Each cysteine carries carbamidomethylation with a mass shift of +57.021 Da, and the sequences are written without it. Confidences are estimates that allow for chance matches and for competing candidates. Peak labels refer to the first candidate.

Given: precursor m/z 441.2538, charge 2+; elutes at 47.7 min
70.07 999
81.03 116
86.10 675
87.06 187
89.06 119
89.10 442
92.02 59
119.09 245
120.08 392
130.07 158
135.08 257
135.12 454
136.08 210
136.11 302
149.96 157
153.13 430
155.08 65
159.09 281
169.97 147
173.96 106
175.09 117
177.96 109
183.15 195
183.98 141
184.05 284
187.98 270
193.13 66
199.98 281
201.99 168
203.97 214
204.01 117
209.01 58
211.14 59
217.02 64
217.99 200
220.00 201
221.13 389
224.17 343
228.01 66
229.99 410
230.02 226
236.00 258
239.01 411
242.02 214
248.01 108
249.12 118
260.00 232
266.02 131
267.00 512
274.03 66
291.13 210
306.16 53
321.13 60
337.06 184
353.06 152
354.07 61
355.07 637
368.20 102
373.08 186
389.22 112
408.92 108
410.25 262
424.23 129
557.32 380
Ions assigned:
153.13 y_1 +K(+6.02)
224.17 y_2 +A
410.25 y_3 +W
557.32 y_4 +F
135.12 y_1-H2O
136.11 y_1-NH3
87.06 a_1
70.07 Imm-P
86.10 Imm-L/I
120.08 Imm-F
159.09 Imm-W
Best candidate: NPLFWAK(+6.02)
Estimated confidence: 0.60
Measured neutral mass: 880.493 Da

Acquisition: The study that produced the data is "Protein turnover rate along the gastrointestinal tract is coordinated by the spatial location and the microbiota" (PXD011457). The sample material stems from Mus musculus. Digested with trypsin. Ion dissociation was performed by HCD.